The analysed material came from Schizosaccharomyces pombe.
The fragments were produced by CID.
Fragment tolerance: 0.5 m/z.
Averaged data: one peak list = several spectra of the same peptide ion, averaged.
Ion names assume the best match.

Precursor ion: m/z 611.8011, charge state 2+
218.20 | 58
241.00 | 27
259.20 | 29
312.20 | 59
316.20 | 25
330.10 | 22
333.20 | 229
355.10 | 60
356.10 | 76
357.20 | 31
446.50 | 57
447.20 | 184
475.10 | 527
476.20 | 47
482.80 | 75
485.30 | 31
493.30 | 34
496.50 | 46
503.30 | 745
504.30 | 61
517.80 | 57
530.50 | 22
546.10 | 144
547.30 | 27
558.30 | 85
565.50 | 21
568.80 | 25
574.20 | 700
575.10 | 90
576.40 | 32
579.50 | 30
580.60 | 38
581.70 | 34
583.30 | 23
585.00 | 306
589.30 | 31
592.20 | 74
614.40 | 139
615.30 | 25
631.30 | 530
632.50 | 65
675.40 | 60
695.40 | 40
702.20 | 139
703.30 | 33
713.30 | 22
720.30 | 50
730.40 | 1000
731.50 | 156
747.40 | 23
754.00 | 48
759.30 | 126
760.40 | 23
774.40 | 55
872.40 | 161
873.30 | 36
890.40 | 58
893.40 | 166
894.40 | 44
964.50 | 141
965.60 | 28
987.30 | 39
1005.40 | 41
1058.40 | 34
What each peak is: 218.20 y2, 333.20 y3, 503.30 y5, 631.30 y6, 730.40 y7, 893.40 y8, 447.20 y8++, 964.50 y9, 482.80 y9++, 259.20 b2, 330.10 b3, 493.30 b4, 592.20 b5, 720.30 b6, 890.40 b8, 1005.40 b9, 485.30 y5-H2O, 614.40 y6-NH3, 241.00 b2-H2O, 312.20 b3-H2O, 475.10 b4-H2O, 574.20 b5-H2O, 702.20 b6-H2O, 759.30 b7-H2O, 872.40 b8-H2O, 1058.40 b10-H2O, 504.30 y5 isotope, 575.10 b5-H2O isotope, 615.30 y6-NH3 isotope, 731.50 y7 isotope, 894.40 y8 isotope, 965.60 y9 isotope
Leading candidate: EEAYVQGLDAK (prob. 99%)
Matched intensity: 78%
Protein: Probable ATP-citrate synthase subunit 2 (SPAC22A12.16, O13907)
Residues: 309-319
Species: Schizosaccharomyces pombe